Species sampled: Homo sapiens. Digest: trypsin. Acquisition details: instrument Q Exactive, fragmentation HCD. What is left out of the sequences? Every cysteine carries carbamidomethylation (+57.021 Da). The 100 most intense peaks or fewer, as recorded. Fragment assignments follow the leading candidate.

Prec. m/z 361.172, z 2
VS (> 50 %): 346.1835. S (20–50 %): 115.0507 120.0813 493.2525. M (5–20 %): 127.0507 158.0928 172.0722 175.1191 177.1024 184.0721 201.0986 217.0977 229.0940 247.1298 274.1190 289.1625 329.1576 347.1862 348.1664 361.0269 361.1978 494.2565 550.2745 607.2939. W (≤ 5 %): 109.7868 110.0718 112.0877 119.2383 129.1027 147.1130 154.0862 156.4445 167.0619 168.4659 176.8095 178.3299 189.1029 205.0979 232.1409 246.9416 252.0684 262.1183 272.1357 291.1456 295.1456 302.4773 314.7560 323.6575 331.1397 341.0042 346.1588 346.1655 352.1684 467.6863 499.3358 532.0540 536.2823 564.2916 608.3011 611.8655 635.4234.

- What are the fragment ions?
  175.1191 y1, 232.1409 y2, 289.1625 y3, 346.1835 y4, 493.2525 y5, 247.1298 y5++, 550.2745 y6, 607.2939 y7, 115.0507 b1, 172.0722 b2, 229.0940 b3, 158.0928 y1-NH3, 272.1357 y3-NH3, 329.1576 y4-NH3, 201.0986 a3, 352.1684 precursor-H2O++, 177.1024 int(GF-CO), 205.0979 int(GF), 262.1183 int(GGF), 112.0877 imm. R-NH3, 120.0813 imm. F, 347.1862 y4 iso1, 494.2565 y5 iso1, 608.3011 y7 iso1

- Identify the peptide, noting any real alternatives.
  * [Carbamyl]-AGGFGGGR (0.90)

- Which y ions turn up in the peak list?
  y1, y2, y3, y4, y5, y6 and y7.